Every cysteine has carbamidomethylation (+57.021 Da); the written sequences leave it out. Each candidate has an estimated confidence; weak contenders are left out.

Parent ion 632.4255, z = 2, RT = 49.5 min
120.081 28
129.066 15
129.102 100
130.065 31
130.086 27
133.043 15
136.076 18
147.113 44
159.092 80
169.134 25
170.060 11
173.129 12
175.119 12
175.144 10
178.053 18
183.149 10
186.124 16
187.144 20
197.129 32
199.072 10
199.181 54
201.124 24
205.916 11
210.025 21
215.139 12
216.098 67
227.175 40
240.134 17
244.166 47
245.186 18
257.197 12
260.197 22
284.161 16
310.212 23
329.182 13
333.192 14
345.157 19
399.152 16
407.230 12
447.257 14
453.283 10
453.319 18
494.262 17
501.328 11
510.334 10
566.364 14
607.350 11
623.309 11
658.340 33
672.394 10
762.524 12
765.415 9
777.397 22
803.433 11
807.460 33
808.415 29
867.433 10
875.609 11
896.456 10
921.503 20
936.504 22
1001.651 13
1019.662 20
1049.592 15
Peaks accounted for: 245.186: y2, 257.197: b2, 453.319: b4, 762.524: b7, 875.609: b8, 1019.662: b10, 510.334: b10^2, 227.175: y2-H2O, 1001.651: b10-H2O, 501.328: b10-H2O^2
Best candidate: KKPVPVLLGSLL
Estimated confidence: 80%
Neutral mass: 1262.836 Da

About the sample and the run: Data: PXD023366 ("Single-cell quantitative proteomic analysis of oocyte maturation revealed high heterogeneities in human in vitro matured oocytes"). Species sampled: Homo sapiens. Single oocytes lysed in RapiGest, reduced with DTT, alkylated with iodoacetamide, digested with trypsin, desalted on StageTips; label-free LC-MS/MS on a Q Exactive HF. Experimental condition: material: oocyte (single cell); time: metaphase II; treatment: in vivo maturation. Proteins were cut into peptides with trypsin. Spectra were recorded on Q Exactive HF using HCD fragmentation.